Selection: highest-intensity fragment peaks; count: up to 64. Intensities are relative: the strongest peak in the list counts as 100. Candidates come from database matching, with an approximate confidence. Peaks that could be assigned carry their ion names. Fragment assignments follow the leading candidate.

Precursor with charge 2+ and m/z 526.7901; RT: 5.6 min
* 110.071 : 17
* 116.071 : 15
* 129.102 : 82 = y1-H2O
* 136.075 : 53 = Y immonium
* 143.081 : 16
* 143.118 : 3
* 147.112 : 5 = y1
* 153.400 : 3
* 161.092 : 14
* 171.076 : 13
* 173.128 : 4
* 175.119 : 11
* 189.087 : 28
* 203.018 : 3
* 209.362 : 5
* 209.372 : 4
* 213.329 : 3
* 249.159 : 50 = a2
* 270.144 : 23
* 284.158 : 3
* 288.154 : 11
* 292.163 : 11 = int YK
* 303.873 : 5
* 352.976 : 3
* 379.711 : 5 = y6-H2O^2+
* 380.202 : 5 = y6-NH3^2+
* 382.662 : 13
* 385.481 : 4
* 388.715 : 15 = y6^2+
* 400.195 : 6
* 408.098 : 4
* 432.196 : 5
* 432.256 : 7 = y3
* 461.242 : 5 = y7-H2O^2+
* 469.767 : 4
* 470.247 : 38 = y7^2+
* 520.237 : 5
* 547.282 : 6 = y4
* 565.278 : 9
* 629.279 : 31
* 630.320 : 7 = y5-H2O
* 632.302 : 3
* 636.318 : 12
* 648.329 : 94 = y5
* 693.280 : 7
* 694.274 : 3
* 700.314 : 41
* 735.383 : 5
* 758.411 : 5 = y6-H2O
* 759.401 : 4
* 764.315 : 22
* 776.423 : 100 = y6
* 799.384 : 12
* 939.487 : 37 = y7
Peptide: IYKTDREK
Assignment confidence: 99%
PTMs: none; Precursor mass error: -0.5 ppm; Explained intensity: 58%; Protein's organism: Homo sapiens; Measured neutral mass: 1051.566 Da

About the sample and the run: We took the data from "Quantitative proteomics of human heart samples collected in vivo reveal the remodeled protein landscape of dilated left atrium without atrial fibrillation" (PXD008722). organism=Homo sapiens. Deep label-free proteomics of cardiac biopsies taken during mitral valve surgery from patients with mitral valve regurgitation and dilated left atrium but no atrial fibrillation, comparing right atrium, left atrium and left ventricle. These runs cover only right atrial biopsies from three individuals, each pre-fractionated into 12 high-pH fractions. Experimental condition: material: right atrium biopsy; clinical group: mitral valve regurgitation; fraction: 12. The digestion used trypsin. Peptides were fragmented with HCD and the spectra were recorded on Q Exactive.